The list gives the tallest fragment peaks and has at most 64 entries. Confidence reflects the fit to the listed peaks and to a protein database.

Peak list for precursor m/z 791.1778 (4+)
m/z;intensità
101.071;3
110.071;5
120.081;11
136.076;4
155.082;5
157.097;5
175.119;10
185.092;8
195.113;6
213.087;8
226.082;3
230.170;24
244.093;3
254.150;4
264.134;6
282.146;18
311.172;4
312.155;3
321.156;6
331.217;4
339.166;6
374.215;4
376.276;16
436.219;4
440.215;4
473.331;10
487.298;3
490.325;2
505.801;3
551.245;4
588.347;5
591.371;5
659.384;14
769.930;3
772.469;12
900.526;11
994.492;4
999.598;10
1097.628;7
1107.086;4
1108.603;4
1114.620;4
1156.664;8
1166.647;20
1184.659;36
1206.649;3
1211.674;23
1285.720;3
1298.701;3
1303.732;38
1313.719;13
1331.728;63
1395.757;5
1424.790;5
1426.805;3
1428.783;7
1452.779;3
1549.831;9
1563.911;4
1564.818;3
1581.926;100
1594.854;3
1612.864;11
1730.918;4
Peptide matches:
1. (+229.16)-LRPQSAQSSFPPSPGPSPDVQLATLAQR (confidence 99%)
PTMs: a TMT 6/10/11-plex tag on the N-terminus
Calculated mass: 3160.6832 Da
Mass error: -0.3 ppm
Bonds covered: 19 of 27
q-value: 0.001
Protein: Lipid droplet-regulating VLDL assembly factor AUP1 (AUP1, Q9Y679)
Precursor neutral mass: 3160.682 Da
Ion assignments:
ion	m/z
imm. Q	101.071
imm. F	120.081
int(PG)	155.082
int(PS-CO)	157.097
y1	175.119
int(PS)	185.092
int(PP)	195.113
int(PD)	213.087
tag ion	230.170
int(PPS-H2O)	264.134
int(PPS)	282.146
int(PDV)	312.155
int(PSPG)	339.166
y3	374.215
int(PPSPG)	436.219
int(PDVQ)	440.215
y4	487.298
b7++	505.801
int(PGPSPD)	551.245
y5	588.347
y6	659.384
y7	772.469
y8	900.526
y9	999.598
b8	1097.628
y10	1114.620
a9	1156.664
b9-H2O	1166.647
b9	1184.659
y11	1211.674
y12	1298.701
a10	1303.732
b10-H2O	1313.719
b10	1331.728
y13	1395.757
b11	1428.783
y14	1452.779
y15	1549.831
b13-H2O	1594.854
b13	1612.864

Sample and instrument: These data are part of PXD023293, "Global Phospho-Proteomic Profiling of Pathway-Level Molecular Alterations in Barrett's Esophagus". Sample: Homo sapiens. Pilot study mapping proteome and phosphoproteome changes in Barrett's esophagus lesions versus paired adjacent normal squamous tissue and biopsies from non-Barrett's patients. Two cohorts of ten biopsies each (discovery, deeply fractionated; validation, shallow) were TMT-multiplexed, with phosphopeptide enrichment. Recorded for this sample: material: esophageal biopsy; multiplexed: Barrett's esophagus, paired adjacent normal and non-Barrett's control biopsies. Enzyme: trypsin. Spectrometer: Q Exactive HF-X. These are deconvoluted peaks, so an ion of higher charge, the precursor included, can appear at its 1+ m/z.